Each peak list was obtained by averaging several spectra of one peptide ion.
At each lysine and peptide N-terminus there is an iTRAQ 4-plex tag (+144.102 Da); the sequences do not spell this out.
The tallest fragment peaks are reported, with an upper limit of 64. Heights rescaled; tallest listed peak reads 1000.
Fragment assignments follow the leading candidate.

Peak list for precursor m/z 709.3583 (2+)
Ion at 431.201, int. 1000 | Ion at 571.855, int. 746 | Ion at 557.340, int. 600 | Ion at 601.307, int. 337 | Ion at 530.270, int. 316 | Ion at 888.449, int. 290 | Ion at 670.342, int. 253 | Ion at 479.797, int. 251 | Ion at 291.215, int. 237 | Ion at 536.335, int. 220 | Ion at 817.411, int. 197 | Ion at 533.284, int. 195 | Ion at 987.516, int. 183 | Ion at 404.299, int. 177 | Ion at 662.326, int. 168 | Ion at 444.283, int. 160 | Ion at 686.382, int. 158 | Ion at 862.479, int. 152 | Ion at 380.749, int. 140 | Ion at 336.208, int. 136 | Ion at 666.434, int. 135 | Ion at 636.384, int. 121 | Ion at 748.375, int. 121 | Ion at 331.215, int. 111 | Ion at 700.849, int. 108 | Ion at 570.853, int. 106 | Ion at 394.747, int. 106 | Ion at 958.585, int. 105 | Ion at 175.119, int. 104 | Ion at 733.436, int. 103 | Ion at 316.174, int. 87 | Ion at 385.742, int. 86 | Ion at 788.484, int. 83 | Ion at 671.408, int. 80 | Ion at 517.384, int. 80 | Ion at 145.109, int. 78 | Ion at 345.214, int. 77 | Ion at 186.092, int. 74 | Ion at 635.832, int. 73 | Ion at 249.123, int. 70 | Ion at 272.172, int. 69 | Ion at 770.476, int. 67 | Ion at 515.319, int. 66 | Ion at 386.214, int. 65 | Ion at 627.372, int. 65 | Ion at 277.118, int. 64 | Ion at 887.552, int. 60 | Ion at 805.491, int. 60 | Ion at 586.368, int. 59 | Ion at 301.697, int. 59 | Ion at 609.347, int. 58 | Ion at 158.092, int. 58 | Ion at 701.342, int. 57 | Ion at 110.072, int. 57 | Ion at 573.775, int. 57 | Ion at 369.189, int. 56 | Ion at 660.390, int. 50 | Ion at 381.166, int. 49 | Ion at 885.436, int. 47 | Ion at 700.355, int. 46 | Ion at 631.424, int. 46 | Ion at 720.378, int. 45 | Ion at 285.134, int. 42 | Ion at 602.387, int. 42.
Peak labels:
110.07	imm(H)
145.11	whole tag
158.09	y1-NH3
175.12	y1
272.17	y2
316.17	b2
369.19	y3-NH3
386.21	y3
431.20	b3
530.27	b4
533.28	y4
573.78	b9(2+)
601.31	b5
670.34	y5
700.36	p-H2O(2+)
700.85	p-NH3(2+)
701.34	p-NH3(2+) iso1
720.38	a6
748.38	b6
817.41	y6
885.44	b7
888.45	y7
987.52	y8
What it could be:
1) GNDVAFHFNPR: 0.99
Modifications: only the fixed ones
Theoretical neutral mass: 1416.7020 Da
Matched intensity: 42%
Residues the ladder does not order: G1-N2

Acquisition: Species of origin: Plasmodium falciparum. Fragmentation = HCD.